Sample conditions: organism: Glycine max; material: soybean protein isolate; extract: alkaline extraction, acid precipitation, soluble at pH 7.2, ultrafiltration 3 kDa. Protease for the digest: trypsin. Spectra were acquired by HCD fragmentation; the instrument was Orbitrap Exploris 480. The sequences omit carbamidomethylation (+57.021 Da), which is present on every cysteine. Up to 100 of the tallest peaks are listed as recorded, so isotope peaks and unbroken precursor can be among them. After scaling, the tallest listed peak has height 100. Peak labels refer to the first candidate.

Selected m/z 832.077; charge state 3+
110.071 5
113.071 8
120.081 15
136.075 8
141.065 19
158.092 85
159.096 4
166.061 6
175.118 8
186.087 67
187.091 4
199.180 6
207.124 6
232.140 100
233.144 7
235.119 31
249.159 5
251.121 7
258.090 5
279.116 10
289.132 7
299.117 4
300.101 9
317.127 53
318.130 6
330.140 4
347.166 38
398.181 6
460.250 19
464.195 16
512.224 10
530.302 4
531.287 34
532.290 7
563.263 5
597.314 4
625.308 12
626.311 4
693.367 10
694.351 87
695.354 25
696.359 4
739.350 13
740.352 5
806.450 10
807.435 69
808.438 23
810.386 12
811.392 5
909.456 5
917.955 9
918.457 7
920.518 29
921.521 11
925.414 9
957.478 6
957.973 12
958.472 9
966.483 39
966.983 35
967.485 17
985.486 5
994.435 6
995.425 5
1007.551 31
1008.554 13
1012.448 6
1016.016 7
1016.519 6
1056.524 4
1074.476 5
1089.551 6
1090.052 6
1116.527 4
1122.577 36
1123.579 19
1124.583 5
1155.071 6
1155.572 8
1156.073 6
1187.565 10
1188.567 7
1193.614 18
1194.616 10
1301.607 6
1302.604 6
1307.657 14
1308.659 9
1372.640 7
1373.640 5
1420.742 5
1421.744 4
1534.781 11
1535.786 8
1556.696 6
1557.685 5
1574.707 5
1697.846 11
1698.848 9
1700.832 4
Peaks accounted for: [(110.07, "imm(H)"), (120.08, "imm(F)"), (136.08, "imm(Y)"), (158.09, "a2"), (159.10, "a2 isotope"), (175.12, "y1"), (186.09, "b2"), (187.09, "b2 isotope"), (207.12, "internal-PH-CO"), (232.14, "y2"), (233.14, "y2 isotope"), (235.12, "internal-PH"), (251.12, "internal-MF-CO"), (279.12, "internal-MF"), (289.13, "a3"), (299.12, "b3-H2O"), (300.10, "b3-NH3"), (317.13, "b3"), (318.13, "b3 isotope"), (330.14, "y3-NH3"), (347.17, "y3"), (398.18, "internal-PHY"), (460.25, "y4"), (464.20, "b4"), (512.22, "internal-PHYN"), (531.29, "y5"), (532.29, "y5 isotope"), (563.26, "b5"), (597.31, "y11^2"), (625.31, "internal-PHYNL"), (626.31, "internal-PHYNL isotope"), (694.35, "y6"), (695.35, "y6 isotope"), (696.36, "y6 2nd isotope"), (739.35, "internal-PHYNLN"), (740.35, "internal-PHYNLN isotope"), (807.44, "y7"), (808.44, "y7 isotope"), (917.96, "y16^2"), (918.46, "y16^2 isotope"), (920.52, "y8"), (921.52, "y8 isotope"), (957.48, "y17-H2O^2"), (957.97, "y17-NH3^2"), (958.47, "y17-NH3^2 isotope"), (966.48, "y17^2"), (966.98, "y17^2 isotope"), (967.49, "y17^2 2nd isotope"), (1007.55, "y9"), (1008.55, "y9 isotope"), (1016.02, "y18^2"), (1016.52, "y18^2 isotope"), (1074.48, "b9"), (1089.55, "y19^2"), (1090.05, "y19^2 isotope"), (1122.58, "y10"), (1123.58, "y10 isotope"), (1124.58, "y10 2nd isotope"), (1155.07, "y20^2"), (1155.57, "y20^2 isotope"), (1156.07, "y20^2 2nd isotope"), (1187.57, "b10"), (1188.57, "b10 isotope"), (1193.61, "y11"), (1194.62, "y11 isotope"), (1301.61, "b11"), (1302.60, "b11 isotope"), (1307.66, "y12"), (1308.66, "y12 isotope"), (1372.64, "b12"), (1373.64, "b12 isotope"), (1420.74, "y13"), (1421.74, "y13 isotope"), (1534.78, "y14"), (1535.79, "y14 isotope"), (1556.70, "b14-H2O"), (1574.71, "b14"), (1697.85, "y15"), (1698.85, "y15 isotope")]
Possible peptides:
- NAMFVPHYNLNAN[Deamidated]SIIYALN[Deamidated]GR: 99%
Elemental formula: C112H168N30O33S | Intensity explained: 90% | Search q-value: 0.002